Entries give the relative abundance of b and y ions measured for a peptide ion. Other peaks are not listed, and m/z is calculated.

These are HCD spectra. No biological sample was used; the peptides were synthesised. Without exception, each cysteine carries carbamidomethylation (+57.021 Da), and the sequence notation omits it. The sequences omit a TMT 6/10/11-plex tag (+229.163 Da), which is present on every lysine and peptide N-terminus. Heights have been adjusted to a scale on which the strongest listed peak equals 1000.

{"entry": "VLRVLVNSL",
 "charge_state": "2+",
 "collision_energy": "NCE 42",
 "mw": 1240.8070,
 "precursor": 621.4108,
 "MZ": [132.102, 219.134, 329.239, 333.177, 349.250, 405.792, 432.245, 442.323, 455.326, 512.347, 555.863, 598.424, 697.492, 800.499, 810.576, 909.645, 913.583, 1023.688],
 "rel_int": [410, 897, 821, 154, 359, 897, 26, 461, 461, 1000, 385, 205, 103, 180, 256, 154, 333, 128],
 "ion": ["y1", "y2", "b1", "y3", "b4 2+", "b5 2+", "y4", "b2", "b6 2+", "b7 2+", "b8 2+", "b3", "b4", "y7", "b5", "b6", "y8", "b7"]}

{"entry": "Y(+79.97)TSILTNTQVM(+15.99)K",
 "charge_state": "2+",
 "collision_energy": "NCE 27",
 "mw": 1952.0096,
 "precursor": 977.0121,
 "MZ": [376.276, 473.200, 523.311, 574.248, 622.380, 661.280, 750.438, 774.364, 851.486, 887.448, 965.529, 988.495, 1066.576, 1102.538, 1179.661, 1203.586, 1292.745, 1331.645, 1379.777, 1430.713, 1480.824, 1577.748],
 "rel_int": [800, 460, 500, 280, 350, 240, 250, 730, 310, 1000, 390, 130, 700, 200, 540, 120, 120, 170, 140, 290, 180, 130],
 "ion": ["y1", "b1", "y2", "b2", "y3", "b3", "y4", "b4", "y5", "b5", "y6", "b6", "y7", "b7", "y8", "b8", "y9", "b9", "y10", "b10", "y11", "b11"]}

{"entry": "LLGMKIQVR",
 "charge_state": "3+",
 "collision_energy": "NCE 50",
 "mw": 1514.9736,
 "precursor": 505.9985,
 "MZ": [175.119, 274.187, 343.254, 402.246, 456.338, 501.333, 513.360, 515.330, 530.829, 557.875, 587.371, 621.904, 644.400, 1003.628, 1060.650, 1173.734],
 "rel_int": [1000, 140, 700, 140, 340, 430, 850, 160, 30, 20, 70, 10, 320, 10, 60, 40],
 "ion": ["y1", "y2", "b1", "y3", "b2", "b5 2+", "b3", "y4", "y7 2+", "b6 2+", "y8 2+", "b7 2+", "b4", "y6", "y7", "y8"]}

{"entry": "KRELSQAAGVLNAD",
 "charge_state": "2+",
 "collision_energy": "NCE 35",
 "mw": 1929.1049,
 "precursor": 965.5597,
 "MZ": [134.045, 205.082, 319.125, 432.209, 587.428, 636.395, 671.914, 700.425, 743.529, 749.959, 806.501, 863.522, 872.572, 899.041, 985.656, 1072.688, 1200.746, 1271.784, 1342.821, 1399.842, 1498.911, 1611.995],
 "rel_int": [10, 40, 40, 30, 20, 180, 220, 1000, 20, 720, 370, 640, 30, 110, 10, 10, 20, 30, 30, 40, 40, 20],
 "ion": ["y1", "y2", "y3", "y4", "b1", "b7 2+", "b8 2+", "b9 2+", "b2", "b10 2+", "b11 2+", "b12 2+", "b3", "b13 2+", "b4", "b5", "b6", "b7", "b8", "b9", "b10", "b11"]}

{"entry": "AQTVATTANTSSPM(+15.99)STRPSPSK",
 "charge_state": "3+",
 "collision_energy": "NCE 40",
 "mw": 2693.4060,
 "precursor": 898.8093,
 "MZ": [301.207, 372.726, 376.276, 429.266, 450.777, 463.308, 501.301, 530.314, 544.817, 560.361, 629.382, 647.393, 700.419, 744.445, 801.467, 902.514, 973.552, 1087.594, 1088.626, 1188.642, 1275.674, 1362.706],
 "rel_int": [640, 40, 210, 720, 170, 70, 250, 840, 150, 580, 770, 120, 730, 1000, 390, 250, 210, 190, 150, 90, 80, 60],
 "ion": ["b1", "y5 2+", "y1", "b2", "y6 2+", "y2", "y7 2+", "b3", "y8 2+", "y3", "b4", "y4", "b5", "y5", "b6", "b7", "b8", "b9", "y8", "b10", "b11", "b12"]}

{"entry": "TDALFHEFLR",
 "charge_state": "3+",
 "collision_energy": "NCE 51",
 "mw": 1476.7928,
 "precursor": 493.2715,
 "MZ": [175.119, 288.203, 331.218, 435.271, 446.245, 517.282, 564.314, 630.366, 701.373, 777.434],
 "rel_int": [210, 30, 70, 80, 1000, 380, 90, 100, 30, 20],
 "ion": ["y1", "y2", "b1", "y3", "b2", "b3", "y4", "b4", "y5", "b5"]}